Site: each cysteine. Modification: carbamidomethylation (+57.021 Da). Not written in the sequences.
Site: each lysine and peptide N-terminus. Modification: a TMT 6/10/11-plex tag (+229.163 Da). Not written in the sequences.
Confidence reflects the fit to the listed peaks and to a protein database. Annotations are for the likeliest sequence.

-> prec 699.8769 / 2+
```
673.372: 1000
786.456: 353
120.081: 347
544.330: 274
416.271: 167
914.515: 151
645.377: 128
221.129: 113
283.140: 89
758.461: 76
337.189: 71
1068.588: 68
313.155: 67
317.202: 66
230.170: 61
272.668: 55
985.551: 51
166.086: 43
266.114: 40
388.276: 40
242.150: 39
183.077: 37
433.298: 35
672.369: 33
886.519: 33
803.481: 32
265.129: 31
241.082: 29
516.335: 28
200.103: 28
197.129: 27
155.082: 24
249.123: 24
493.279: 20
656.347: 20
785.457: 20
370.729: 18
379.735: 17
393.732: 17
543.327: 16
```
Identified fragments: b4 (673.372), b5 (786.456), imm F (120.081), b3 (544.330), b2 (416.271), b6 (914.515), a4 (645.377), internal-TF-28 (221.129), a5 (758.461), b8-18 (1068.588), y2 (313.155), b1 (317.202), tag ion (230.170), b7 (985.551), y1 (166.086), a2 (388.276), internal-IQ (242.150), a6 (886.519), a3 (516.335), internal-QA (200.103), internal-TF (249.123), b4-17 (656.347)
Best hit: SVQEIQATFF (prob. 0.99)
Chemical formula: C62[13C]4H100N13[15N]O19
Calculated mass: 1397.7394 Da
Mass error: -0.1 ppm
Explained intensity: 84%
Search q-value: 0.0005
Residues the ladder does not order: none

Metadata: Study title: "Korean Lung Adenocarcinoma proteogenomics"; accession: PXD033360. The sample under study is from Homo sapiens. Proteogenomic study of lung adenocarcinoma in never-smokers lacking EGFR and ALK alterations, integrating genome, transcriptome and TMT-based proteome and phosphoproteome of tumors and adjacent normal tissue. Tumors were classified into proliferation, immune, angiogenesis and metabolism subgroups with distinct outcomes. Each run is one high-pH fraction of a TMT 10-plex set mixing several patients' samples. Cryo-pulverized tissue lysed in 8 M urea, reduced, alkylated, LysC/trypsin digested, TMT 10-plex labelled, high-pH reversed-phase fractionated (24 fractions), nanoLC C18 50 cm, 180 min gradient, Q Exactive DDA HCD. Experimental condition: material: lung tissue; clinical group: never-smoker lung adenocarcinoma without EGFR or ALK alteration; extract: tryptic peptides, high-pH reversed-phase fraction, global proteome; fraction: 21. The sample was digested using trypsin. MS/MS on Q Exactive, fragmentation by HCD.